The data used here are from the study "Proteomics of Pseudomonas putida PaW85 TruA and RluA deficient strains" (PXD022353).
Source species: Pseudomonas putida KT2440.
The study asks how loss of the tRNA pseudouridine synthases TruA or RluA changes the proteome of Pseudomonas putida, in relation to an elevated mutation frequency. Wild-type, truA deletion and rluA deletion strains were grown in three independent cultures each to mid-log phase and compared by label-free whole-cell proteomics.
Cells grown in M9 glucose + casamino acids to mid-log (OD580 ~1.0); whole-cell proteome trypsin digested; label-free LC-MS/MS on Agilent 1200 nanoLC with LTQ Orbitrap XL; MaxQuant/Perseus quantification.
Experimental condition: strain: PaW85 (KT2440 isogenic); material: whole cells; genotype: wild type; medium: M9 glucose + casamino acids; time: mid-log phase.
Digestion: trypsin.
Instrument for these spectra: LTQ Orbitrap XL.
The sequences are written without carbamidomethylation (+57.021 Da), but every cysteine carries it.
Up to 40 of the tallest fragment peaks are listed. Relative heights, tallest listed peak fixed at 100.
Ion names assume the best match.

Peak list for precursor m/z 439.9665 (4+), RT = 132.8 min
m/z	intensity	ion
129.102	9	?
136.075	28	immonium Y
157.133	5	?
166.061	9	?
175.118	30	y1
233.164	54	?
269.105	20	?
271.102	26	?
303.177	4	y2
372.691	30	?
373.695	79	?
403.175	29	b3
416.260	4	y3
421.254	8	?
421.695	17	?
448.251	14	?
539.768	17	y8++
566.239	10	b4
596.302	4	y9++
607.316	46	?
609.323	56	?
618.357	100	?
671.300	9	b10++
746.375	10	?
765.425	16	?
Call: RMDYLERDFDIQR
Chance of being right: 99%
Precursor error: +0.4 ppm
Share of listed intensity explained: 21%
Cleavages seen: 6 of 12
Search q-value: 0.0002
From protein: ABM domain-containing protein (PP_4662, Q88E06)
Position in protein: 81-93
Precursor neutral mass: 1755.837 Da
Stretches of unproven order: R1-D3, E6-D10